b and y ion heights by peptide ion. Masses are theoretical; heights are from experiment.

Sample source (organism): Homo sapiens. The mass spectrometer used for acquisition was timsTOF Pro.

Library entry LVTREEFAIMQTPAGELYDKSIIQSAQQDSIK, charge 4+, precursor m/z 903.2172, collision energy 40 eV
473.753 721 b8^2
530.295 999 b9^2
590.314 423 y5
659.845 529 b11^2
710.369 476 b12^2
718.373 562 y6
728.394 357 b6
789.410 370 y7
875.462 430 b7
876.442 509 y8
943.988 496 b17^2
946.499 509 b8
1004.501 576 y9
1012.021 569 y18^2
1047.539 668 y19^2
1059.583 635 b9
1096.066 622 y20^2
1117.585 278 y10
1146.589 331 y21^2
1147.080 522 b20^2
1190.596 443 b21^2
1190.624 483 b10
1419.730 522 b12

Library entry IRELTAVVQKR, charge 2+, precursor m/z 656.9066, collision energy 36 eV
303.214 937 y2
530.341 489 y4
629.409 603 y5
684.404 656 b6
700.446 905 y6
783.472 999 b7
801.494 572 y7
882.541 645 b8
914.578 780 y8
1043.621 323 y9

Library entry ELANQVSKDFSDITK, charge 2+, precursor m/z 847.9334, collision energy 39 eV
476.271 494 y4
563.304 680 y5
655.341 362 b6
710.372 549 y6
825.399 527 y7
953.494 702 y8
985.495 999 b9
1040.526 659 y9
1139.594 230 y10
1267.653 362 y11
1381.696 318 y12

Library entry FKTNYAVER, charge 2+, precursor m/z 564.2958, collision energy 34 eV
403.230 999 y3
474.267 987 y4
637.330 743 y5
751.373 962 y6
852.421 682 y7

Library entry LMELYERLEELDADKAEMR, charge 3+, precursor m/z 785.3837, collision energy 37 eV
306.159 500 y2
375.184 950 y6^2
410.703 999 y7^2
506.239 500 y4
634.334 591 y5
650.322 299 b5
749.361 299 y6
934.446 463 y15^2
935.425 323 y8
1024.996 420 b17^2
1055.510 493 y17^2
1121.030 627 y18^2
1177.552 323 y10